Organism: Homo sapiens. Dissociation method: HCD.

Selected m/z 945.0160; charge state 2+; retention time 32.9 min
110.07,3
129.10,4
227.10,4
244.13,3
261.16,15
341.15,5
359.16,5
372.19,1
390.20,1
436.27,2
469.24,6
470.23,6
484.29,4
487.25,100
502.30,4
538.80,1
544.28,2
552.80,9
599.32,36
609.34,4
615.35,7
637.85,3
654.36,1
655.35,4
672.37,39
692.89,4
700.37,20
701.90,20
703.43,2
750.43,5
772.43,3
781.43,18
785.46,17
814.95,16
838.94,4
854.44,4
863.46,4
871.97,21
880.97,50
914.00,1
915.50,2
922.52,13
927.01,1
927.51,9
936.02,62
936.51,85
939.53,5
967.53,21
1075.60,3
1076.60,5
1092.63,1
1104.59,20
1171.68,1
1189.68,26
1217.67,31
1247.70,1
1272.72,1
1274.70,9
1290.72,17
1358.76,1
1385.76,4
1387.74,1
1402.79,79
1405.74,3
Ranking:
  LVDRDTPGLHIGKPENK - 0.99
Formula: C82H137N25O26
Calculated mass: 1888.0167 Da
Error: +0.4 ppm
Backbone bonds with an ion: 15 of 16
Source protein: Short/branched chain specific acyl-CoA dehydrogenase, mitochondrial (ACADSB, P45954)
Observed mass: 1888.017 Da
Interpreted peaks:
* 110.07 = imm H
* 129.10 = y1-H2O
* 227.10 = internal PE
* 244.13 = y2-NH3
* 261.16 = y2
* 341.15 = internal PEN
* 372.19 = y3-H2O
* 390.20 = y3
* 436.27 = internal HIGK
* 469.24 = y4-H2O
* 470.23 = y4-NH3
* 484.29 = b4
* 487.25 = y4
* 552.80 = b10^2
* 599.32 = b5
* 609.34 = b11^2
* 615.35 = y5
* 637.85 = b12^2
* 654.36 = y6-H2O
* 655.35 = y6-NH3
* 672.37 = y6
* 692.89 = b13-H2O^2
* 700.37 = b6
* 701.90 = b13^2
* 750.43 = b14^2
* 772.43 = y14-H2O^2
* 781.43 = y14^2
* 785.46 = y7
* 814.95 = b15^2
* 838.94 = y15^2
* 854.44 = b8
* 863.46 = b16-NH3^2
* 871.97 = b16^2
* 922.52 = y8
* 936.02 = p-H2O^2
* 936.51 = p-NH3^2
* 939.53 = a9
* 967.53 = b9
* 1075.60 = y10-NH3
* 1076.60 = a10
* 1092.63 = y10
* 1104.59 = b10
* 1171.68 = y11-H2O
* 1189.68 = y11
* 1217.67 = b11
* 1272.72 = y12-H2O
* 1274.70 = b12
* 1290.72 = y12
* 1385.76 = b13-NH3
* 1387.74 = y13-H2O
* 1402.79 = b13
* 1405.74 = y13